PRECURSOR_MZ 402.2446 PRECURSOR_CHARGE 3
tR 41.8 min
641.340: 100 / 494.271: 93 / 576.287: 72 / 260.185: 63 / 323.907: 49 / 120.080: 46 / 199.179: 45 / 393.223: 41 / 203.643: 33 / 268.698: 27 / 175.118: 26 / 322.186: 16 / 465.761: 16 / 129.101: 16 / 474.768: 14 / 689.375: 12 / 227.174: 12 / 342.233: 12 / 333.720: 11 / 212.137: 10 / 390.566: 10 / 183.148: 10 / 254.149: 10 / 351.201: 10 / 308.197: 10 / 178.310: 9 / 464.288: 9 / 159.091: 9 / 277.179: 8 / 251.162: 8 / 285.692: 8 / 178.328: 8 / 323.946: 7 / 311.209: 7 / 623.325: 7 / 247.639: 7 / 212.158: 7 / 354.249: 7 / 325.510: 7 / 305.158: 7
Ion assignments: {"175.118": "y1", "322.186": "y2", "393.223": "y3", "494.271": "y4", "247.639": "y4 2+", "641.340": "y5", "474.768": "y8 2+", "129.101": "b2 2+", "354.249": "b3", "305.158": "y2-NH3", "623.325": "y5-H2O", "465.761": "y8-H2O 2+", "308.197": "int PPI", "120.080": "imm. F"}
Possible peptides:
  KKPPIFTAFR (99%)
Chemical formula: C59H93N15O12 | Calculated monoisotopic mass: 1203.7128 Da | Cleavages seen: 7 of 9 | Stretches of unproven order: P4-I5

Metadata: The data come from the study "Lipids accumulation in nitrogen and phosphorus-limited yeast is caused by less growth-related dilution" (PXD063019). Organisms in this study: Yarrowia lipolytica and Rhodotorula toruloides. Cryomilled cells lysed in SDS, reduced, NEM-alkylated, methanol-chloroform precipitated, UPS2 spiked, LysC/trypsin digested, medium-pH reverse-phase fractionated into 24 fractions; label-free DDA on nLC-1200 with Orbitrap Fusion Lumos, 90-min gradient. Enzyme used for proteolysis: trypsin. Peptides were fragmented with HCD.